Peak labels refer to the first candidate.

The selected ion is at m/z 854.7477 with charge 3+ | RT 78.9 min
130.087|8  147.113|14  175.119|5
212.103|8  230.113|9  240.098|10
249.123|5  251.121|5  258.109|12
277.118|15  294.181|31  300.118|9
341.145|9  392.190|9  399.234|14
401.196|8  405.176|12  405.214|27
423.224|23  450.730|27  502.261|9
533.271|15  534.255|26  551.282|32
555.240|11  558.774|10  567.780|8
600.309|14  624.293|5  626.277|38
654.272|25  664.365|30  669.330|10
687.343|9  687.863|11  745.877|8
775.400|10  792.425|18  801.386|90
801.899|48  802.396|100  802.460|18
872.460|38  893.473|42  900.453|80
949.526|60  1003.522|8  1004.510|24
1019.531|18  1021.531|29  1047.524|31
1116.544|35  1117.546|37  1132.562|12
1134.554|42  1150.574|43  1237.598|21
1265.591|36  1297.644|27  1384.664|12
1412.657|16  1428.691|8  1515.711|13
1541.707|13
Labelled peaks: y1-NH3 = 130.087 | y1 = 147.113 | internal QT-H2O = 212.103 | internal QT = 230.113 | internal EQ-H2O = 240.098 | internal FE-CO = 249.123 | internal EQ = 258.109 | internal FE = 277.118 | y2 = 294.181 | b8-H2O 2+ = 392.190 | b3 = 399.234 | b8 2+ = 401.196 | internal FEQ = 405.176 | y3-H2O = 405.214 | y3 = 423.224 | b9 2+ = 450.730 | y8-H2O 2+ = 502.261 | y4-H2O = 533.271 | y4-NH3 = 534.255 | y4 = 551.282 | b11-H2O 2+ = 558.774 | b11 2+ = 567.780 | b6 = 600.309 | b12-H2O 2+ = 624.293 | y5 = 664.365 | b7-H2O = 669.330 | b7 = 687.343 | y6-NH3 = 775.400 | y6 = 792.425 | b8 = 801.386 | a9 = 872.460 | y7 = 893.473 | b9 = 900.453 | y8-H2O = 1003.522 | y8-NH3 = 1004.510 | a10 = 1019.531 | y8 = 1021.531 | b10 = 1047.524 | b11-H2O = 1116.544 | b11-H2O iso1 = 1117.546 | y9-H2O = 1132.562 | b11 = 1134.554 | y9 = 1150.574 | a12 = 1237.598 | b12 = 1265.591 | y10 = 1297.644 | a13 = 1384.664 | b13 = 1412.657 | y11 = 1428.691 | y12 = 1515.711 | b14 = 1541.707
Interpretation: RIEGGSSNVFSMFEQTQIQEFK
Match probability: 99%
Next best: -
Mods: none
Chemical formula: C112H172N30O37S
Theoretical neutral mass: 2561.2220 Da
Mass error: -0.3 ppm
Share of listed intensity explained: 76%
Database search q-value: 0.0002
Precursor neutral mass: 2561.221 Da

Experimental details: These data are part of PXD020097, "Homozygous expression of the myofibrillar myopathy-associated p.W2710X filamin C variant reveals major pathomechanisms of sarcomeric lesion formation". The sample was taken from Mus musculus. Experimental condition: material: soleus muscle fiber sarcoplasm, laser-microdissected; extract: tryptic digest. Protein cleavage by trypsin. The instrument used was Q Exactive.